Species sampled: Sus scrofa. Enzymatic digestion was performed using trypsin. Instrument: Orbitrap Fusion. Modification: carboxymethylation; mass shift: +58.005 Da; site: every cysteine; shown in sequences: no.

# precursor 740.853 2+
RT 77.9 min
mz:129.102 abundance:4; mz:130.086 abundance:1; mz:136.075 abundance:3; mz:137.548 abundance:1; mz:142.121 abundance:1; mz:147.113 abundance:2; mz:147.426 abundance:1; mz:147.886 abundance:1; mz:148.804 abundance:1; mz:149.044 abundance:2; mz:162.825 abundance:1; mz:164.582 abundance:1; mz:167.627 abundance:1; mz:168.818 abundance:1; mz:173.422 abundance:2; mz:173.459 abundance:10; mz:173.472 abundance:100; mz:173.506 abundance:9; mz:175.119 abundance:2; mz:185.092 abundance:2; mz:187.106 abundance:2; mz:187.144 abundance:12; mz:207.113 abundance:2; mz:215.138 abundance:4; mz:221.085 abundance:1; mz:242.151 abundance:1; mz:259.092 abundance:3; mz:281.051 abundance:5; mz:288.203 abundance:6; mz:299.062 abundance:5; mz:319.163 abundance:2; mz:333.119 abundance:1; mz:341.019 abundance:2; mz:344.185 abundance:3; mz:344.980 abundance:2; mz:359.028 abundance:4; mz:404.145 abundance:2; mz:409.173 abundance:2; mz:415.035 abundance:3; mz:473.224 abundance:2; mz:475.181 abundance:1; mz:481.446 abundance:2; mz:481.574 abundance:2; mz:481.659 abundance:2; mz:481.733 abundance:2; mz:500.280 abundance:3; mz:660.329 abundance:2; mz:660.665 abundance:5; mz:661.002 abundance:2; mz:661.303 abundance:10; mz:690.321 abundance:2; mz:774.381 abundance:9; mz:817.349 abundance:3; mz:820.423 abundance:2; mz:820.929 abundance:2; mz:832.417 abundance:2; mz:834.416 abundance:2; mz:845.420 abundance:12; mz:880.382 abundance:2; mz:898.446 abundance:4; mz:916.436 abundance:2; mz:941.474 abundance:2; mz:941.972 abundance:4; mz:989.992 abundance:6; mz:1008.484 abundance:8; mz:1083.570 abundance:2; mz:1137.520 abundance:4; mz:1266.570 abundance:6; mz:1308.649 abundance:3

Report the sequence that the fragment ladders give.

Neutral mass 1479.691 Da (precursor m/z 740.853, 2+).

y series read C-terminus first; origin at water plus a proton (19.018):
y1 175.119: +156.101 = R
y2 288.203: +113.084 = L/I
y4 500.280: +212.077 = a gap consistent with D + P
y5 661.303: +161.023 = C(+58.01)
y6 774.381: +113.078 = L/I
y7 845.420: +71.039 = A
y8 1008.484: +163.064 = Y
y9 1137.520: +129.036 = E
y10 1266.570: +129.050 = E
Between the last y ion and the whole peptide (MH+): 214.13 = a gap consistent with L/I + T

The b series goes from the N-terminus, and its starting value is a proton (1.007):
b2 215.138: +214.131 = a gap consistent with L/I + T
b3 344.185: +129.047 = E
b4 473.224: +129.039 = E
b(n) 820.423: +347.199 = an open gap

Partial sequence: {214.131}EEYALC{212.077}LR. L stands for leucine or isoleucine, which have the same mass.

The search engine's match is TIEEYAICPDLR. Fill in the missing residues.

214.131 = TI (calculated 214.132)
212.077 = PD (calculated 212.080)
Total: 1479.692 Da calculated, 1479.691 Da from the precursor.

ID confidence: firm
What each peak is: {"136.08": "Y immonium", "175.12": "y(1)", "187.14": "a(2)", "215.14": "b(2)", "288.20": "y(2)", "344.19": "b(3)", "473.22": "b(4)", "500.28": "y(4)", "661.30": "y(5)", "690.32": "y(11)^2+", "774.38": "y(6)", "820.42": "b(7)", "845.42": "y(7)", "1008.48": "y(8)", "1137.52": "y(9)", "1266.57": "y(10)"}
Apparently also in the isolation window: AAVPSGASTGIYEALELRDGDK/3 at m/z 740.71, with y(1) 147.11, b(3) 242.15, y(3) 319.16, y(7) 832.42, y(11) 1308.65